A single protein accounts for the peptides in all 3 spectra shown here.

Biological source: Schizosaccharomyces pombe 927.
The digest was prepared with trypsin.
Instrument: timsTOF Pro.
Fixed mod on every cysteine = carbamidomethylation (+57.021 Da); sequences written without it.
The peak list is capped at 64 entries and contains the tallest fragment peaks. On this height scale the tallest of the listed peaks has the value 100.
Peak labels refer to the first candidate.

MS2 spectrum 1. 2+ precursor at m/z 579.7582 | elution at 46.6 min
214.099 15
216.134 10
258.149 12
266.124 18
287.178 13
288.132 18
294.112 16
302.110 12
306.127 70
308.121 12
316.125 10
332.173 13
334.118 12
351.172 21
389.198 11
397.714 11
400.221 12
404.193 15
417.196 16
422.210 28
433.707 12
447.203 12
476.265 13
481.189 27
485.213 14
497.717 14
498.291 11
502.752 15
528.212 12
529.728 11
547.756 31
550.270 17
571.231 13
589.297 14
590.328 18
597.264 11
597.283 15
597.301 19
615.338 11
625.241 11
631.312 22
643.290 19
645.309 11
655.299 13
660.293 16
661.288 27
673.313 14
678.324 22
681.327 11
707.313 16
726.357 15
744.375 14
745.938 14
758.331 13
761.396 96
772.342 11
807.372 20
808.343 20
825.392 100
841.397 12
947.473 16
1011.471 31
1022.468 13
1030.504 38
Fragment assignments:
351.172: y3 +M[+15.9949]GK
422.210: y4 +A
550.270: y5 +Q
678.324: y6 +Q
825.392: y7 +F
1011.471: y8 +W
334.118: b2 +M[+15.9949]W
481.189: b3 +F
808.343: b6 +QQA
404.193: y4-H2O
761.396: y7-CH4SO
947.473: y8-CH4SO
673.313: b5-CH4SO
306.127: a2
547.756: parent-CH4SO^2
Matches:
1. M[+15.9949]WFQQAM[+15.9949]GK - 99%

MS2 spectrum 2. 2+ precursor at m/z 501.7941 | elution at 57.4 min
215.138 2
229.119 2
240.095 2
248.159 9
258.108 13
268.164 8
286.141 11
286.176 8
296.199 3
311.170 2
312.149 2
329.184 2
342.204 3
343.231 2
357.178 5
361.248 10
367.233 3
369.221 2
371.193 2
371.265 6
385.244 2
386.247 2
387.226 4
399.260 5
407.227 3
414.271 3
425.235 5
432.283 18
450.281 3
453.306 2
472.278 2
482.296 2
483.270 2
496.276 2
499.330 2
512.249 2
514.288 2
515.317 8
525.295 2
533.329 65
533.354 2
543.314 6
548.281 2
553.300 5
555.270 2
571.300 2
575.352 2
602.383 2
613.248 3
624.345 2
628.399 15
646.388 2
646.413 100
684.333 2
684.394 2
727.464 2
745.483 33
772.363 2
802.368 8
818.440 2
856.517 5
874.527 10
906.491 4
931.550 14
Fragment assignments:
248.159: y2 +TK
361.248: y3 +L
432.283: y4 +A
533.329: y5 +T
646.413: y6 +L
745.483: y7 +V
874.527: y8 +E
931.550: y9 +G
258.108: b3 +AGE
357.178: b4 +V
571.300: b6 +LT
343.231: y3-H2O
414.271: y4-H2O
515.317: y5-H2O
628.399: y6-H2O
727.464: y7-H2O
856.517: y8-H2O
240.095: b3-H2O
553.300: b6-H2O
624.345: b7-H2O
329.184: a4
543.314: a6
215.138: LT internal
229.119: EV internal
268.164: LTA-H2O internal
286.141: GEV internal
286.176: LTA internal
342.204: EVL internal
385.244: VLTA internal
387.226: TALT internal
399.260: LTAL internal
Matches:
1. AGEVLTALTK - 99%

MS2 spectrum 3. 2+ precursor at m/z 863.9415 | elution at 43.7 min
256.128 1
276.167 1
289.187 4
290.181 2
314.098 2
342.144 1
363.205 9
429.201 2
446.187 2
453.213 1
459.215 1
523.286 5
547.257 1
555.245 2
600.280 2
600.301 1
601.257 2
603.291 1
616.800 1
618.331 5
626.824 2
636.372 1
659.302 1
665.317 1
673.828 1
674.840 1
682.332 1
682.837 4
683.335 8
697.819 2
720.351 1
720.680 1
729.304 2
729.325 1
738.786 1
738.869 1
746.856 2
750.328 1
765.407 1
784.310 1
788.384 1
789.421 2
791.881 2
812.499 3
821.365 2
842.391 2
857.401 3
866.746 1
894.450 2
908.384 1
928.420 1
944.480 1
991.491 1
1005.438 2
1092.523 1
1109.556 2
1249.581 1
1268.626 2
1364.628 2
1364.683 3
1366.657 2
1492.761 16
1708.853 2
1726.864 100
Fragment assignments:
289.187: y3 +AAK
523.286: y5 +YA
636.372: y6 +I
765.407: y7 +E
894.450: y8 +E
1109.556: y10 +TN
1364.683: y13 +PSA
682.837: y13^2
1492.761: y14 +K
363.205: b3 +YAK
618.331: b6 +PSA
991.491: y9-NH3
1092.523: y10-NH3
1249.581: y12-H2O
673.828: y13-H2O^2
746.856: b14-NH3^2
1726.864: parent
256.128: PSA internal
Matches:
1. YAKPSATNEEIYAAAK - 99%

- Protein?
  Heavy metal tolerance protein (hmt1, Q02592).

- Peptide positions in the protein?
  AGEVLTALTK (361-370), YAKPSATNEEIYAAAK (680-695), MWFQQAMGK (816-824).

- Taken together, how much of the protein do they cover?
  35 of the 830 residues, or 4%.